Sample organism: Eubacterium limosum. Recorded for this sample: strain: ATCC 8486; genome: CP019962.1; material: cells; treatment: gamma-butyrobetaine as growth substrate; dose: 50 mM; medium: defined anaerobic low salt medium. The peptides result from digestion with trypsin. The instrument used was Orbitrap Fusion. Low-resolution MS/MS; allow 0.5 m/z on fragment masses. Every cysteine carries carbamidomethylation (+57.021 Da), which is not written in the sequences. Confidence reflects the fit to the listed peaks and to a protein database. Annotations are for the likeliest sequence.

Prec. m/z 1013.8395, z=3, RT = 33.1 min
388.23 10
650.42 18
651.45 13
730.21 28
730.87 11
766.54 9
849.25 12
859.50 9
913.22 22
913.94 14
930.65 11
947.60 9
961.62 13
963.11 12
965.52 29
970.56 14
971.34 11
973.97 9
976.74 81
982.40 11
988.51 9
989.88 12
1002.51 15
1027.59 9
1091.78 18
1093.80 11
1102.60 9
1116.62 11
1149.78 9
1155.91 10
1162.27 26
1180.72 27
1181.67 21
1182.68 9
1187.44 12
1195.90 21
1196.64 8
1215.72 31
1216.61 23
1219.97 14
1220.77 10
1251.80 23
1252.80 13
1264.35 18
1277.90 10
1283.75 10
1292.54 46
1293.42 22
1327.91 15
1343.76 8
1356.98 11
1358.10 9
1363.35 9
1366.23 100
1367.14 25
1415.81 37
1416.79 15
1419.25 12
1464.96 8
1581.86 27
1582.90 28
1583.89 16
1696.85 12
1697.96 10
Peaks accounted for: {"388.23": "y_4", "650.42": "y_6", "965.52": "y_9", "1093.80": "y_10", "1180.72": "y_11", "1251.80": "y_12", "1581.86": "y_15", "1696.85": "y_16", "849.25": "y_16++", "913.22": "y_17++", "1155.91": "y_21++", "1292.54": "y_24++", "859.50": "b_8", "988.51": "b_9", "1116.62": "b_10", "1215.72": "b_11", "1343.76": "b_12", "930.65": "b_17++", "973.97": "b_18++", "1195.90": "b_22++", "947.60": "y_9-H2O", "730.21": "b_13++ or b_7", "1181.67": "y_11 iso1", "1216.61": "b_11 iso1", "1252.80": "y_12 iso1", "1582.90": "y_15 iso1", "1697.96": "y_16 iso1"}
Peptide: IPVFGSEEEQVKN(deam)GCLASQSIDYVALGK
Confidence in the match: highly likely
Modified residues: deamidation on N13; Chemical formula: C133H211N33O46S; Precursor error: +2.0 ppm; Matched intensity: 43%; Bonds covered: 14 of 27; Neutral mass: 3038.497 Da; Order taken from the database: I1-F4, G5-E7, G14-L16, S20-D22, Y23-V24, A25-K28